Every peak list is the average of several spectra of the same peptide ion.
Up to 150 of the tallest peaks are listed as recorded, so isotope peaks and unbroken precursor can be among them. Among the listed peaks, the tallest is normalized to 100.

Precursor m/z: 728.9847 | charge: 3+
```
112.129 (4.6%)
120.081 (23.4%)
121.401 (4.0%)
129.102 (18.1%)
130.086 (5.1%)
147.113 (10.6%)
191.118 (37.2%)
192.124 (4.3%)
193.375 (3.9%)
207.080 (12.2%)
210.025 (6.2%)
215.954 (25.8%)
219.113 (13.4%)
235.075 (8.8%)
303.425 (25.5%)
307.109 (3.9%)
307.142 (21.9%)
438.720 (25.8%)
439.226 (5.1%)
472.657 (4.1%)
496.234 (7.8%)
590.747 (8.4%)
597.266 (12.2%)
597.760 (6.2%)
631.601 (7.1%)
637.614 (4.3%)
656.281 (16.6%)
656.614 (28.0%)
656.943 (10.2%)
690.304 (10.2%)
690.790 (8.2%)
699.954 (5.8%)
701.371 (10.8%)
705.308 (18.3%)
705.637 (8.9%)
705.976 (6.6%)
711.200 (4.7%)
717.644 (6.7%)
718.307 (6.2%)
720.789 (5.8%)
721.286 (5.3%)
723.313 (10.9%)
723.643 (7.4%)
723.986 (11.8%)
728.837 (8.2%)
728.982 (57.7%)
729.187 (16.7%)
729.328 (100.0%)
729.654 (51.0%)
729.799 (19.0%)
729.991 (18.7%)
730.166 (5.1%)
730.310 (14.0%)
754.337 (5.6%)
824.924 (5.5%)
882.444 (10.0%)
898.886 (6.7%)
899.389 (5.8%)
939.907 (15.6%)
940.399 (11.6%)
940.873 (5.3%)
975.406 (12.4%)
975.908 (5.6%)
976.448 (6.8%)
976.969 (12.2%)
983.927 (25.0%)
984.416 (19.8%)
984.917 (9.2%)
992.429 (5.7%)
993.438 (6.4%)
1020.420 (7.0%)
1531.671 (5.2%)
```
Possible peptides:
  AFGNC(+57.02)QKADSDDNRAVEC(+57.02)K, probability 0.90
Mods: carbamidomethylation on C5 and carbamidomethylation on C18; Elemental formula: C86H137N29O34S2
Peak labels: 120.081 -> imm F, 129.102 -> y_1-H2O, 130.086 -> y_1-NH3, 147.113 -> y_1, 191.118 -> a_2, 192.124 -> a_2 isotope, 219.113 -> b_2, 307.142 -> y_2, 438.720 -> y_7^2+, 439.226 -> y_7^2+ isotope, 496.234 -> y_8^2+, 597.266 -> y_10^2+, 597.760 -> b_11^2+, 656.281 -> y_17^3+, 656.614 -> y_17^3+ isotope, 656.943 -> y_17^3+ 2nd isotope, 690.304 -> y_12^2+, 705.308 -> y_18^3+, 705.637 -> y_18^3+ isotope, 705.976 -> y_18^3+ 2nd isotope, 723.313 -> parent-NH3^3+, 723.643 -> parent-NH3^3+ isotope, 723.986 -> parent-NH3^3+ 2nd isotope, 728.982 -> parent^3+, 729.328 -> parent^3+ isotope, 729.654 -> parent^3+ 2nd isotope, 729.991 -> parent^3+ 3rd isotope, 754.337 -> y_13^2+, 939.907 -> b_17^2+, 940.399 -> b_17^2+ isotope, 975.406 -> b_9-NH3, 983.927 -> y_17^2+, 984.416 -> y_17^2+ isotope, 984.917 -> y_17^2+ 2nd isotope, 992.429 -> b_9, 993.438 -> b_9 isotope

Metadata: The sample was obtained from Escherichia coli. Acquired with HCD fragmentation.